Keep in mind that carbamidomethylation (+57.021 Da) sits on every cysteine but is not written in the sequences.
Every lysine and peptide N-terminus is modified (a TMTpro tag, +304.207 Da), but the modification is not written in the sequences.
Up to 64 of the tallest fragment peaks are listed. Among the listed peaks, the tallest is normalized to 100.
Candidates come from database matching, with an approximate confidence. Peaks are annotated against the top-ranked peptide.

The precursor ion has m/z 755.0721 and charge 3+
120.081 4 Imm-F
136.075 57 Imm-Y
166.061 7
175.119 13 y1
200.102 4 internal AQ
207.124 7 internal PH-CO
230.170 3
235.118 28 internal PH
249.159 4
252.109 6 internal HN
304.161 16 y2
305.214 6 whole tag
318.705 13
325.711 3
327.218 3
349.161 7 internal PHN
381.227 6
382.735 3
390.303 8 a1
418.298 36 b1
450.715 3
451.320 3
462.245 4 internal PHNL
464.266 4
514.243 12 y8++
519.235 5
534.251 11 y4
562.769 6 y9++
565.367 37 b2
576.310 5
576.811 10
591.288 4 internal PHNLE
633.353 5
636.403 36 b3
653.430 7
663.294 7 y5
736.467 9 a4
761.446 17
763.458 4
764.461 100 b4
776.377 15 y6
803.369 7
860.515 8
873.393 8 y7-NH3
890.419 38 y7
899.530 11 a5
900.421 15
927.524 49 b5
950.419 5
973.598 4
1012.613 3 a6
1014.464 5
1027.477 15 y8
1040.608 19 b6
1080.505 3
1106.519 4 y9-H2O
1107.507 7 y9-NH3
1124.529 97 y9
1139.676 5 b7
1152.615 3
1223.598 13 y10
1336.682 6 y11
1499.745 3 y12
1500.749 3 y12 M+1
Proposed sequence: IFAQYLVPHNLETEER, 99%
PTMs: only the fixed ones
Theoretical neutral mass: 2262.1969 Da
Precursor error: -1.1 ppm
Matched intensity: 82%
Bonds covered: 14 of 15
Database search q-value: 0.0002
Source protein: Sister chromatid cohesion protein PDS5 homolog A (PDS5A, Q29RF7)
Taxon: Homo sapiens
Order not fixed by the main ion series: T13-E14

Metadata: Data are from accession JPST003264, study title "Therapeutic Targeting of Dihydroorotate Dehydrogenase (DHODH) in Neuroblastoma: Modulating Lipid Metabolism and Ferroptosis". The sample under study is from Homo sapiens. Recorded for this sample: strain: SK-N-BE(2)C; material: cells; medium: DMEM with 10% fetal bovine serum; mixed conditions: Regorafenib vs DMSO vehicle, DHODH shRNA knockdown vs LacZ control; fraction: fraction 7. Proteins were digested with trypsin. Acquisition details: instrument Orbitrap Fusion Lumos, fragmentation HCD.